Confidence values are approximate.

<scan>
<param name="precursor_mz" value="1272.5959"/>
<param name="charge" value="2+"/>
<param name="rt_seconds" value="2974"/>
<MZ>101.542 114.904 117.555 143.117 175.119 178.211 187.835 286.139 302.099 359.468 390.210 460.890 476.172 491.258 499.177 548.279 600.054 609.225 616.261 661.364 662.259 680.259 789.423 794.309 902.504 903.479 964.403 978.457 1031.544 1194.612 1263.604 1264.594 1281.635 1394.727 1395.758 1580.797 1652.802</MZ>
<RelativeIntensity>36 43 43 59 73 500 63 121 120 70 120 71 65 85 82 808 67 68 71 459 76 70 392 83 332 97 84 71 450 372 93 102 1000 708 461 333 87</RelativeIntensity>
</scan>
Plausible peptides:
#1 AVDADSGYNAWLSYELQLGTGSAR - 0.90
Modifications: none
Formula: C111H166N30O39
Cleavages seen: 14 of 23
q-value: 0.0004
Observed mass: 2543.177 Da
Order not fixed by the main ion series: A1-D3, A4-G7, Y8-A10, G21-A23
Annotation: a2 at 143.117 | y1 at 175.119 | b3 at 286.139 | int. DAD at 302.099 | y4 at 390.210 | y5 at 491.258 | y6 at 548.279 | b7 at 616.261 | y7 at 661.364 | y8 at 789.423 | y9 at 902.504 | b10 at 964.403 | y10 at 1031.544 | y11 at 1194.612 | y12 at 1281.635 | y13 at 1394.727 | y14 at 1580.797

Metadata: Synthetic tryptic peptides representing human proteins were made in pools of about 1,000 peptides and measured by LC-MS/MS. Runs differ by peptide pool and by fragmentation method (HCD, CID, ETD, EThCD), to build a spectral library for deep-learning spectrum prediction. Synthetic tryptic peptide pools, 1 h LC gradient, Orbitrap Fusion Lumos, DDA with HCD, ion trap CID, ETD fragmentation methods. Fragmented by HCD. Origin: chemical peptide synthesis.